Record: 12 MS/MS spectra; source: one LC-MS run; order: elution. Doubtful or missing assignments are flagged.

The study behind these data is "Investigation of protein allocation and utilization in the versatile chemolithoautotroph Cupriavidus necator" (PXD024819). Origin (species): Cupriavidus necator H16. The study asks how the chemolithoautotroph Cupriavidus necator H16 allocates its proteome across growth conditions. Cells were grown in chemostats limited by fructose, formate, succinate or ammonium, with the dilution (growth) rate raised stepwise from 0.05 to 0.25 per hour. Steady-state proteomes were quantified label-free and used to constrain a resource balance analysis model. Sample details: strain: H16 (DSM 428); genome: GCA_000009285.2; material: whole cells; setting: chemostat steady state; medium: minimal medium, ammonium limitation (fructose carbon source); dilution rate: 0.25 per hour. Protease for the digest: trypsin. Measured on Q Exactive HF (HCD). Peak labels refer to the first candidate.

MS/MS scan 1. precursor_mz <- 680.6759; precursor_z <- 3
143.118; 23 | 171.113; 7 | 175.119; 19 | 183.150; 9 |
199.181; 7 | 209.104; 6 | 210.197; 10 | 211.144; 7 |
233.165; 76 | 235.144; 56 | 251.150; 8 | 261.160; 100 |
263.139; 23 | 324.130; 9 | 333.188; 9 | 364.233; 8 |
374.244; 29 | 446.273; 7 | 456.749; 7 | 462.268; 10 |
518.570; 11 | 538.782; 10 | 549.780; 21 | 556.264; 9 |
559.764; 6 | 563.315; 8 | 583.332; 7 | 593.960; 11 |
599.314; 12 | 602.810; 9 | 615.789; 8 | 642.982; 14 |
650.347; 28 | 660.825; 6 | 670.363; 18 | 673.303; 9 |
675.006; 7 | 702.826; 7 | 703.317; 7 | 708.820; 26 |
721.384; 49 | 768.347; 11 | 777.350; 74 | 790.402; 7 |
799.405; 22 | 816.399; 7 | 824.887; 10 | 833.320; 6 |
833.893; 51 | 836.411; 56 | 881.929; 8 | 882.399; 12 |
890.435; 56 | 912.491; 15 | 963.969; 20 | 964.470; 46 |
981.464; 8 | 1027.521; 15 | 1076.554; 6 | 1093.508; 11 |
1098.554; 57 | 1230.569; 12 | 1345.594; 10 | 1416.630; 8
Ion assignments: 175.119 y1 | 1027.521 y9 | 1098.554 y10 | 549.780 y10(2+) | 599.314 y11(2+) | 963.969 y18(2+) | 642.982 y18(3+) | 675.006 prec-NH3(3+)
Assignment: IVLGC(cam)NADVAGRHAQATMR
Reliability: 30%

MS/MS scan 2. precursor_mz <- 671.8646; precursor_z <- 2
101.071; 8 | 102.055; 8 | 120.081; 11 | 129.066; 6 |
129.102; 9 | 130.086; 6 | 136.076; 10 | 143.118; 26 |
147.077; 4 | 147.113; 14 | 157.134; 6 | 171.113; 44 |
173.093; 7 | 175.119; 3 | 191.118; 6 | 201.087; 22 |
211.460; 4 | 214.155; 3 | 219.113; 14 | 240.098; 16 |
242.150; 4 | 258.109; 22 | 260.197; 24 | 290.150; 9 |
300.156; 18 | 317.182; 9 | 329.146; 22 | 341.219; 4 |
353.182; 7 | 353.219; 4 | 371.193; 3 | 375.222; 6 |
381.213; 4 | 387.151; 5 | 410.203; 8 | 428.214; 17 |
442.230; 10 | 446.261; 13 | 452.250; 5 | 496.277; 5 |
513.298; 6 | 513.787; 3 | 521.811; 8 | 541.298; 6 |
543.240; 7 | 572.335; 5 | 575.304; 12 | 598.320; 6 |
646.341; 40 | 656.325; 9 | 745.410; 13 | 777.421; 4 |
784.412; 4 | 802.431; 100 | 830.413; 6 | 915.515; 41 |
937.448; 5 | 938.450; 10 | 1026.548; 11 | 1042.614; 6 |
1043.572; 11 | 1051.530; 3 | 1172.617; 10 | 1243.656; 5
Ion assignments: nothing assigned
Assignment: no peptide assigned

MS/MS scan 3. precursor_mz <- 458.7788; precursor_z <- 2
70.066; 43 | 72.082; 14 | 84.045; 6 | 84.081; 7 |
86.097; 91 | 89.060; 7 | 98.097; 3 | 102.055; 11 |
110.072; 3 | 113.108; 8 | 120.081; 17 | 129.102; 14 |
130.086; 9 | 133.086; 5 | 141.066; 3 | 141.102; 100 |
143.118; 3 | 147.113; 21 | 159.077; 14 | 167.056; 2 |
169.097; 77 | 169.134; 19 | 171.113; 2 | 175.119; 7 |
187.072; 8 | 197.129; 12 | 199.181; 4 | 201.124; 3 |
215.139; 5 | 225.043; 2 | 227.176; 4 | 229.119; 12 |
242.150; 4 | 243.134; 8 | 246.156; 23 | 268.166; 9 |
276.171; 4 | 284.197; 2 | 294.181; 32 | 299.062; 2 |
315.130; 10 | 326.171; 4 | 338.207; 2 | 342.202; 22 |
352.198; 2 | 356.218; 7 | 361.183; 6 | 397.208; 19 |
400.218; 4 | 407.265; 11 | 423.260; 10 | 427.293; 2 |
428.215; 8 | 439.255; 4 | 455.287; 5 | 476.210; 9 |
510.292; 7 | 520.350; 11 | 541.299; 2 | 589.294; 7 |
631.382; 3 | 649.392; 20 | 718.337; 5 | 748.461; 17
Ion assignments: nothing assigned
Assignment: none found

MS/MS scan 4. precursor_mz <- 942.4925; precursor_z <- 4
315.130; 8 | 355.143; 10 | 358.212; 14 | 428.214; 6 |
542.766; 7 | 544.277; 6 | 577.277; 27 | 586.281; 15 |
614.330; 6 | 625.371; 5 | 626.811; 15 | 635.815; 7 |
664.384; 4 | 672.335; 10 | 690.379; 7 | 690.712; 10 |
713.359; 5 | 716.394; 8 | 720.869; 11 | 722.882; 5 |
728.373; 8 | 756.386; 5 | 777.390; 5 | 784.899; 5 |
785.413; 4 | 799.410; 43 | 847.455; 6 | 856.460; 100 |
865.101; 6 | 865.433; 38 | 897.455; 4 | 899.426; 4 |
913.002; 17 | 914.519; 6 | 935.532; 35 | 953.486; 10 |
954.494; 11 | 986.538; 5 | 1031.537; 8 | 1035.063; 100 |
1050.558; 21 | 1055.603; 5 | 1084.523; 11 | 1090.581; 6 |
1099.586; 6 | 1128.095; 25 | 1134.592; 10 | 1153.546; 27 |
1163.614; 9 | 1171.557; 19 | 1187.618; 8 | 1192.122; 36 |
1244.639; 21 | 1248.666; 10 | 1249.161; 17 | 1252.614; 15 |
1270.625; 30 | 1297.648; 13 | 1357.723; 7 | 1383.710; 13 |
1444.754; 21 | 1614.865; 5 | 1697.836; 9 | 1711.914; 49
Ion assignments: nothing assigned
Assignment: no peptide assigned

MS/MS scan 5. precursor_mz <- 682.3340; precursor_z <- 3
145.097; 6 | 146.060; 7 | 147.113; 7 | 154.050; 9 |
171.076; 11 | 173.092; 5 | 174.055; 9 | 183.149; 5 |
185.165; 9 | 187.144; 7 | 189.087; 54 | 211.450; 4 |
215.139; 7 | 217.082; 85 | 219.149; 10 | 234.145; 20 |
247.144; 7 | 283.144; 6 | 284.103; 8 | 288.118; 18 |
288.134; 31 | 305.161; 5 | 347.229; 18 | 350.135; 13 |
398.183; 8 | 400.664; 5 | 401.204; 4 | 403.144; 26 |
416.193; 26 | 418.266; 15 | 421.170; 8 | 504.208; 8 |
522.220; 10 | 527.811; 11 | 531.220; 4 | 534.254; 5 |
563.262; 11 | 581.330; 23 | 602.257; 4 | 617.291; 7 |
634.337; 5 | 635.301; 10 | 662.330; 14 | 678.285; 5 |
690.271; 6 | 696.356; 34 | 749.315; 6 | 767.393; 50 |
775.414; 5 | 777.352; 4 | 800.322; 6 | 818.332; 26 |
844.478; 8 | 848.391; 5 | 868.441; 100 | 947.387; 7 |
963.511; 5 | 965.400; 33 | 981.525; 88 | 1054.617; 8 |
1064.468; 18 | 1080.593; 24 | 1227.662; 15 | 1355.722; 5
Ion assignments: nothing assigned
Assignment: no peptide assigned

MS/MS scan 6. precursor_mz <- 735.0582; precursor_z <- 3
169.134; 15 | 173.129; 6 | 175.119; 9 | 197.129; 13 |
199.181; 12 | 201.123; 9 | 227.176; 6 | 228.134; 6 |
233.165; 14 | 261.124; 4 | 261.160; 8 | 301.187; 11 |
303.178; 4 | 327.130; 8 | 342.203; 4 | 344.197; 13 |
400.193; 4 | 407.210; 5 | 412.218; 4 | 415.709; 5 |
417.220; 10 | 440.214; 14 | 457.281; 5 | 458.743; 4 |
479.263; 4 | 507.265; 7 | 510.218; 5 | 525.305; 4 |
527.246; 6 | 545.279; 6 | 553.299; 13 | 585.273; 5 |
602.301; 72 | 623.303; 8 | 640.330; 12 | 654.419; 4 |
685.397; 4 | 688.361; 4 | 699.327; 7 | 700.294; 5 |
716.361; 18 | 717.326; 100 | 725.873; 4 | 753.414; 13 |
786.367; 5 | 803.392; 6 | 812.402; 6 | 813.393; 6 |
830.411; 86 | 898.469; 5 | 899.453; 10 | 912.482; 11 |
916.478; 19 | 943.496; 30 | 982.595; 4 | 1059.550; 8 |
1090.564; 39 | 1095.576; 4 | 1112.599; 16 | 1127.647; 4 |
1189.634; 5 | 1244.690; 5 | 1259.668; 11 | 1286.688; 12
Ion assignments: nothing assigned
Assignment: unidentified

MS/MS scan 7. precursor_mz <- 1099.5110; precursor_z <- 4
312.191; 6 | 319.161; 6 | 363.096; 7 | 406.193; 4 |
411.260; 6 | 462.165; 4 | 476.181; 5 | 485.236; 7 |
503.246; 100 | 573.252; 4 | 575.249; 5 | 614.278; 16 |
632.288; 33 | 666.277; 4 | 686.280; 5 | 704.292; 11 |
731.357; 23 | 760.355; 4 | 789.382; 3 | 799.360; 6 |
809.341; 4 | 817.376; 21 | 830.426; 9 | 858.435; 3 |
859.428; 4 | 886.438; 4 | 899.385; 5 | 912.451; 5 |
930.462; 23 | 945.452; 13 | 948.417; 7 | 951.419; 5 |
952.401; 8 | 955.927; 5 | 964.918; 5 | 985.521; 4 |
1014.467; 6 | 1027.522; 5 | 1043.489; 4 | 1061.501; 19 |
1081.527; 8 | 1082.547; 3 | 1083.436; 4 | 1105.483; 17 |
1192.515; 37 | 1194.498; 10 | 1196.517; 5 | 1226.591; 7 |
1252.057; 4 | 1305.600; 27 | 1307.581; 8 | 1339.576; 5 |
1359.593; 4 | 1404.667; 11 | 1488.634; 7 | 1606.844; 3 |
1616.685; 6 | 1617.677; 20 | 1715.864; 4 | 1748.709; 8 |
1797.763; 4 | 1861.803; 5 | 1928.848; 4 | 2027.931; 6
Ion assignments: 319.161 y3 | 406.193 y4 | 503.246 y5 | 632.288 y6 | 731.357 y7 | 830.426 y8 | 945.452 y9 | 1105.483 y10 | 573.252 b6 | 704.292 b7 | 817.376 b8 | 930.462 b9 | 485.236 y5-H2O | 614.278 y6-H2O | 686.280 b7-H2O | 799.360 b8-H2O | 912.451 b9-H2O | 789.382 a8 | 312.191 int PTL | 411.260 int PTLV | 476.181 int TC(cam)DV | 666.277 int PFYEE
Assignment: GIEASDMLLM(ox)PDPNTANVDPFYEEPTLVLTC(cam)DVVEPSDGK
Reliability: 60%
Other contenders: GIEASDMLLMP(ox)DPNTANVDPFYEEPTLVLTC(cam)DVVEPSDGK (prob. 5%); GIEASDMLLMPDP(ox)NTANVDPFYEEPTLVLTC(cam)DVVEPSDGK (prob. 5%); GIEASDMLLMPDPNTANVDP(ox)FYEEPTLVLTC(cam)DVVEPSDGK (prob. 5%)
The site of the modification is ambiguous.

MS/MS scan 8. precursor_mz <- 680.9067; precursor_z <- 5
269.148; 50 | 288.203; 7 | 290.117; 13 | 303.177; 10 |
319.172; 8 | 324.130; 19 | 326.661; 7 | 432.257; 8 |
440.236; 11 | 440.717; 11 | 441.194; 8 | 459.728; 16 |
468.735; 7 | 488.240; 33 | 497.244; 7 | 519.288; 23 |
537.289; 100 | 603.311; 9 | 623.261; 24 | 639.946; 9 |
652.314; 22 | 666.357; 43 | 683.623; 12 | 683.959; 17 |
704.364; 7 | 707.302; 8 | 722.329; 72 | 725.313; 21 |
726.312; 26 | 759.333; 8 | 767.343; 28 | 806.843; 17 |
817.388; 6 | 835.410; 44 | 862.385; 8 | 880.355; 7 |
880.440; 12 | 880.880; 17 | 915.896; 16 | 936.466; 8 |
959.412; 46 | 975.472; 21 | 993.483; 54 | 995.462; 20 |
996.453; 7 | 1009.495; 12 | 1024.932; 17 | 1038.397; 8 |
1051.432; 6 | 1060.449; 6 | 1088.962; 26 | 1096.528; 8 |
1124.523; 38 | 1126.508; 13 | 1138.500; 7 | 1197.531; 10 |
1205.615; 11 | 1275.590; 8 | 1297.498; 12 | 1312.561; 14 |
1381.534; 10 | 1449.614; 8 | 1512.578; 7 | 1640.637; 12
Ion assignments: nothing assigned
Assignment: none found

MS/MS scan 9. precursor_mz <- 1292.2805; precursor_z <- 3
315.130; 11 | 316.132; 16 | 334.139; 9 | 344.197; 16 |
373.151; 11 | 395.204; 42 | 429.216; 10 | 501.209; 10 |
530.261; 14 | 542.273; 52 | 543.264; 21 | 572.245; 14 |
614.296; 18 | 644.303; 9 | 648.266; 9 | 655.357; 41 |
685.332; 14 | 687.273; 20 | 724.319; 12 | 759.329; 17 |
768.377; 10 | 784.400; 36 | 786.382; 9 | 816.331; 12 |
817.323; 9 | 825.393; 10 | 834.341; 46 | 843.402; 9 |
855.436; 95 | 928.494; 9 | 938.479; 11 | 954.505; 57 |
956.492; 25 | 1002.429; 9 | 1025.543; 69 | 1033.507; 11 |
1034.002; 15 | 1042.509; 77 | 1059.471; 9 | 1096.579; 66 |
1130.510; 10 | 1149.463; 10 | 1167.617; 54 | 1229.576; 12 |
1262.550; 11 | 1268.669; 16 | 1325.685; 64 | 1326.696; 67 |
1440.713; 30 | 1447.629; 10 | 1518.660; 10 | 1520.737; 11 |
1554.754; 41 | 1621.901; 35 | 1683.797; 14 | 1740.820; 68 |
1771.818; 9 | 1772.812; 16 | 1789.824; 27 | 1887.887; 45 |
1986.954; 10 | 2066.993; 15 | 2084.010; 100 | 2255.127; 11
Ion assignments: nothing assigned
Assignment: unidentified

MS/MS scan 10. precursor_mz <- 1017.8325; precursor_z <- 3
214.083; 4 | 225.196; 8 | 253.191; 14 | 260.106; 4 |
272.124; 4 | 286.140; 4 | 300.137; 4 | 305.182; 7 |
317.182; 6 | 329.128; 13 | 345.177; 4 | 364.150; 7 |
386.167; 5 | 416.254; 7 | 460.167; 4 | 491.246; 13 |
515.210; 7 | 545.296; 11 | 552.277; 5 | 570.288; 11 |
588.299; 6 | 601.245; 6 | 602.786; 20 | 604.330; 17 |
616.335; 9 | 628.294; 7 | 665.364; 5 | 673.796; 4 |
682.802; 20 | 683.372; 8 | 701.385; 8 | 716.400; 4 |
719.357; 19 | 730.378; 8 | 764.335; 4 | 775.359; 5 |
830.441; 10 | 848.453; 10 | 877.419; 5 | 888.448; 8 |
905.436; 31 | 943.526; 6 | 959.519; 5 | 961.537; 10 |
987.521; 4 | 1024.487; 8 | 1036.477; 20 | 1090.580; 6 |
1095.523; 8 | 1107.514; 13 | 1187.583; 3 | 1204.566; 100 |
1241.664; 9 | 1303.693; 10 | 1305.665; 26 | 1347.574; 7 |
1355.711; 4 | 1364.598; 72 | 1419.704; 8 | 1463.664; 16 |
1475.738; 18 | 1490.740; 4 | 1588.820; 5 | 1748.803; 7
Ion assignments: nothing assigned
Assignment: none found

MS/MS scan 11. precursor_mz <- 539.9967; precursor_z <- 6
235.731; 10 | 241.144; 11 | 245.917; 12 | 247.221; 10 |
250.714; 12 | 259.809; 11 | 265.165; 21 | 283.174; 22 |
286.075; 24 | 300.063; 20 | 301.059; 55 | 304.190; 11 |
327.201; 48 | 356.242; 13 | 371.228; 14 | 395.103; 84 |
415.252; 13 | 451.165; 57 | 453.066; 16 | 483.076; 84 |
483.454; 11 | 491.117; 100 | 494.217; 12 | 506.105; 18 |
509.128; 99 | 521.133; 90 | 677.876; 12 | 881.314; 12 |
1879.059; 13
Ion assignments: nothing assigned
Assignment: no confident match

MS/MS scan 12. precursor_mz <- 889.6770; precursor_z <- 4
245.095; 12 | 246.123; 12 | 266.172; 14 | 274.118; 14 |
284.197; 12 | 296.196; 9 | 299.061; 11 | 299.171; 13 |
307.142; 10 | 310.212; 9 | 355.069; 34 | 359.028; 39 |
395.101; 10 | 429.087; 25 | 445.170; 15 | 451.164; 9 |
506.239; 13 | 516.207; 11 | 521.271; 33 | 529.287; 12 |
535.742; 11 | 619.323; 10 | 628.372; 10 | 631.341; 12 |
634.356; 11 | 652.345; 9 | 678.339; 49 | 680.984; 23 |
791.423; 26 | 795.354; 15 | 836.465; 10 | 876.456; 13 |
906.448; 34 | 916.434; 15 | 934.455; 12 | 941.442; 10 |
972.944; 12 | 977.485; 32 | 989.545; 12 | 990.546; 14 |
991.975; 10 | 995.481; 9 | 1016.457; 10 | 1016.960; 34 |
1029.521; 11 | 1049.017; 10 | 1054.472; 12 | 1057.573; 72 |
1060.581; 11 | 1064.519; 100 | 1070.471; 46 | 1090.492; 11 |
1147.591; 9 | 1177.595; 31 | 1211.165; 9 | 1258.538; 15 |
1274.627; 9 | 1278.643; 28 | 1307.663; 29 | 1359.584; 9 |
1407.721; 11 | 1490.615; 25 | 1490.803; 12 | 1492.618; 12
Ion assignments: nothing assigned
Assignment: none found